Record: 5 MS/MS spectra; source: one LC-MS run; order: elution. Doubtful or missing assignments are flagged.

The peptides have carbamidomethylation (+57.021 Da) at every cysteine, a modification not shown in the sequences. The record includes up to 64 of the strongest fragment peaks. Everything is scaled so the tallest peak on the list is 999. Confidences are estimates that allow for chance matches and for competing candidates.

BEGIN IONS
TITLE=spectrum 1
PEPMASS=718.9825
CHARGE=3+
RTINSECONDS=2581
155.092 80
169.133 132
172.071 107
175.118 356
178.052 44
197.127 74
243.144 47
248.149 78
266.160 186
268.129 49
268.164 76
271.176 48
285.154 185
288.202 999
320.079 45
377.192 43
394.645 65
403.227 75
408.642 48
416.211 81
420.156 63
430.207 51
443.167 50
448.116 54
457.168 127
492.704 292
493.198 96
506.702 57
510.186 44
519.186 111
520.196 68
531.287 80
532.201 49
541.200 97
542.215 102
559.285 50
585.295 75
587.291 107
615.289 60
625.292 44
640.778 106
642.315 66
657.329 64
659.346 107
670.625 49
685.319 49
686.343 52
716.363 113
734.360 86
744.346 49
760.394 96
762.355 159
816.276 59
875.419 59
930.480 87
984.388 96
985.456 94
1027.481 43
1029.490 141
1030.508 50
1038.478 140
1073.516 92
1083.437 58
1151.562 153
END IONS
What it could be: no reliable match
Observed mass: 2153.926 Da

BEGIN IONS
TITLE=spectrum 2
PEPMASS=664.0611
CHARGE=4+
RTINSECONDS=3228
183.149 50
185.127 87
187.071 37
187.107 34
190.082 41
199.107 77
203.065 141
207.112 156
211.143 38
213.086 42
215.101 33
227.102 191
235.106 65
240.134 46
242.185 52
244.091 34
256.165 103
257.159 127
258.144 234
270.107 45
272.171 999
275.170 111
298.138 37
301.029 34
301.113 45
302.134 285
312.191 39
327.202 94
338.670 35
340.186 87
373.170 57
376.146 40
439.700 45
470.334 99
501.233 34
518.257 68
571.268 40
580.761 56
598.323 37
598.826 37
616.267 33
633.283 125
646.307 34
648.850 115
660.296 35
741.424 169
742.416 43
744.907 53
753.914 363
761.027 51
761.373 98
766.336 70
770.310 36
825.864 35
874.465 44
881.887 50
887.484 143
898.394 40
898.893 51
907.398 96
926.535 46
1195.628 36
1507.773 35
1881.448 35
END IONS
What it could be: {"SDVAPEIKPGDTAPDFTLKDQDQK with a calcium ion in place of two protons (+37.947 Da); the site is not settled": "low"}
Observed mass: 2652.215 Da
Assigned peaks: b2+ at 203.065, y2-H2O+ at 257.159, y2-NH3+ at 258.144, y2+ at 275.170, internal APE at 298.138, b3+ at 302.134, internal PEI at 340.186, b4+ at 373.170, y4-NH3+ at 501.233, y4+ at 518.257, y5-NH3+ at 616.267, y5+ at 633.283, b13++ at 660.296, y20+++ at 761.027, y6+ at 761.373, b15++ at 766.336, y7+ at 874.465, b17-NH3++ at 881.887, y16-H2O++ at 898.394, y16-NH3++ at 898.893, y16++ at 907.398

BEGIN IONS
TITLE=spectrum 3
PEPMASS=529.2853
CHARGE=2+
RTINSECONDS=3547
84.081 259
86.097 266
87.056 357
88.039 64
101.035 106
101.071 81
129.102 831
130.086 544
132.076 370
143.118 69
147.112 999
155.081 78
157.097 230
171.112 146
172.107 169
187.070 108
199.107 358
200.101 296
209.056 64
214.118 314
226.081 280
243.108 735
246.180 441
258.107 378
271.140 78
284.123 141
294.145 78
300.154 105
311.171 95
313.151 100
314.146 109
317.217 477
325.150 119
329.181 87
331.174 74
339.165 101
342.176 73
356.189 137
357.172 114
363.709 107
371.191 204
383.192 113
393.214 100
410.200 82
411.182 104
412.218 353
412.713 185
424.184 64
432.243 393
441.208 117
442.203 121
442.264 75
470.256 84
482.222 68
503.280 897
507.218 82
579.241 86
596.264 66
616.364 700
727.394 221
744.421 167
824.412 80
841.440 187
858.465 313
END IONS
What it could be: {"(carb)-GVNQLADAVK": "fairly high"}
Explained intensity: 72%; Cleavages seen: 9 of 9; Observed mass: 1056.556 Da
Assigned peaks: immonium K-NH3 at 84.081, immonium L/I at 86.097, immonium N at 87.056, immonium D at 88.039, b1+ at 101.035, immonium Q at 101.071, y1-H2O+ at 129.102, y1-NH3+ at 130.086, internal AV-CO at 143.118, y1+ at 147.112, internal AV at 171.112, a2+ at 172.107, internal AD at 187.070, b2+ at 200.101, internal VN at 214.118, internal NQ at 243.108, y2+ at 246.180, internal ADA at 258.107, internal LAD at 300.154, b3+ at 314.146, y3+ at 317.217, internal VNQ at 342.176, internal NQL at 356.189, y7-H2O++ at 363.709, internal LADA at 371.191, y4+ at 432.243, b4+ at 442.203, y5+ at 503.280, y6+ at 616.364, y7-NH3+ at 727.394, y7+ at 744.421, y8-NH3+ at 841.440, y8+ at 858.465

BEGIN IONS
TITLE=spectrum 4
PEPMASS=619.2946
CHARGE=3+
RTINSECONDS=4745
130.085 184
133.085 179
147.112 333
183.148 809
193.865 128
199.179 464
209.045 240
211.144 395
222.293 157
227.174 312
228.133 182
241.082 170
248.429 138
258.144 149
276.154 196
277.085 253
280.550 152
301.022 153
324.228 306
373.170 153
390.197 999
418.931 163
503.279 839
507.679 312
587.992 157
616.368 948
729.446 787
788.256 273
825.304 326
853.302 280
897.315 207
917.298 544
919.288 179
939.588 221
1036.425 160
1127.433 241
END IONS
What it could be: {"M(ox)ECSLEEPLILINEK plus a sodium ion in place of a proton (+21.982 Da), site not determined": "fairly high"}
Observed mass: 1854.862 Da
Assigned peaks: y1-NH3+ at 130.085, y1+ at 147.112, internal PL-CO at 183.148, internal LI-CO at 199.179, internal PL at 211.144, internal LI at 227.174, internal IN at 228.133, y2-H2O+ at 258.144, y2+ at 276.154, b2+ at 277.085, internal PLI at 324.228, y3-NH3+ at 373.170, y3+ at 390.197, y4+ at 503.279, y5+ at 616.368, y6+ at 729.446, b6+ at 788.256, b7-CH4SO+ at 853.302, b7+ at 917.298, y8+ at 939.588, b9+ at 1127.433

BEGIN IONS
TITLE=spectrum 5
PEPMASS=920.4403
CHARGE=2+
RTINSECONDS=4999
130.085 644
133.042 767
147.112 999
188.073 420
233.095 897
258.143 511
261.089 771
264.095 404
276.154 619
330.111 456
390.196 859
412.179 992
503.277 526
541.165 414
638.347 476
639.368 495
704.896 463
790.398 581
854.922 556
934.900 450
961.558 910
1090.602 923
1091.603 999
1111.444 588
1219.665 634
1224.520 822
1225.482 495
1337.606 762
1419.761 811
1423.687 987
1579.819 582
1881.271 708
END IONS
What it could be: {"MECSLEEPLILINEK and a sodium ion in place of a proton (+21.982 Da), position not fixed by the fragments": "fairly high"}
Observed mass: 1838.866 Da
Assigned peaks: y1-NH3+ at 130.085, immonium C(cam) at 133.042, y1+ at 147.112, a2+ at 233.095, y2-H2O+ at 258.143, b2+ at 261.089, y2+ at 276.154, y3+ at 390.196, y4+ at 503.277, y13++ at 790.398, y14++ at 854.922, y9+ at 1090.602, y9+ M+1 at 1091.603, b9+ at 1111.444, y10+ at 1219.665, b10+ at 1224.520, b11+ at 1337.606, y12+ at 1419.761

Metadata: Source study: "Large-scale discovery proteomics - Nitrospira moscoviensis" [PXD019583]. The biological source of the sample is Nitrospira moscoviensis. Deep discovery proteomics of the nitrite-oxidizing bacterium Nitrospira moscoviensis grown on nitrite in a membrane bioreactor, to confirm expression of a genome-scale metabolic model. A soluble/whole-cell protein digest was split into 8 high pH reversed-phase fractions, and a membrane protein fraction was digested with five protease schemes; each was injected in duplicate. Experimental condition: run type: fraction series; strain: M-1; genome: NZ_CP011801.1; material: cells; medium: NOB mineral salts medium with nitrite; setting: membrane bioreactor, steady state; extract: soluble protein fraction, high pH reversed-phase fractionated; fraction: high pH fraction 3. The enzyme used for digestion was trypsin. The instrument in this experiment was Q Exactive.